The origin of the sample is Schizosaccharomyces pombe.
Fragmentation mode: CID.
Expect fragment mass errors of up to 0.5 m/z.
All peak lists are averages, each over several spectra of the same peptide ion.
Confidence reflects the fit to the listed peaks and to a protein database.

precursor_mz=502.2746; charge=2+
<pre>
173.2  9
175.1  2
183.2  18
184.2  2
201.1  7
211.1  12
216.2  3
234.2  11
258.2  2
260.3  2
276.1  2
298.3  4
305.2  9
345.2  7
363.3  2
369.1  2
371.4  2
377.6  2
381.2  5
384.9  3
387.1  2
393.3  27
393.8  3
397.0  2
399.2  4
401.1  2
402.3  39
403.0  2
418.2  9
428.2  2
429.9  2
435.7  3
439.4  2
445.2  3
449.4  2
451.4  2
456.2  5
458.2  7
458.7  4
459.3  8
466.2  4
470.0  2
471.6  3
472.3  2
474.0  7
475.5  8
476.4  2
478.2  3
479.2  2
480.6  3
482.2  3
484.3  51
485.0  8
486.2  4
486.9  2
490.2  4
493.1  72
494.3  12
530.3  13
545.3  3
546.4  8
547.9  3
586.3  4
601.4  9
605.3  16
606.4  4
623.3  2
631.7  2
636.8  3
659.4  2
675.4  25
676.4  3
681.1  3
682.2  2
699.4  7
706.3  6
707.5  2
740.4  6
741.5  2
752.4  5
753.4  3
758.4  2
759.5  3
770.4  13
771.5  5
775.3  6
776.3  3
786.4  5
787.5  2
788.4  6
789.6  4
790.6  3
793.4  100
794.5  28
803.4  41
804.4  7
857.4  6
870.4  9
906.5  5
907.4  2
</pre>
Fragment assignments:
- y2 +SK, 234.2
- y3 +A, 305.2
- y4 +L, 418.2
- y5 +Q, 546.4
- y6 +E, 675.4
- y7 +Q, 803.4
- y7++, 402.3
- b2 +SL, 201.1
- b4 +QE, 458.2
- b5 +Q, 586.3
- b6 +L, 699.4
- b7 +A, 770.4
- b8 +S, 857.4
- y7-NH3, 786.4
- y7-H2O++, 393.3
- b2-H2O, 183.2
- b7-H2O, 752.4
- a2, 173.2
- parent-H2O++, 493.1
- y6 isotope, 676.4
- b7 isotope, 771.5
- y7-NH3 isotope, 787.5
- y7 isotope, 804.4
Possible peptides: {"SLQEQLASK": 0.99}
Modifications: none
Elemental formula: C42H74N12O16
Theoretical neutral mass: 1002.5346 Da
Intensity explained: 42%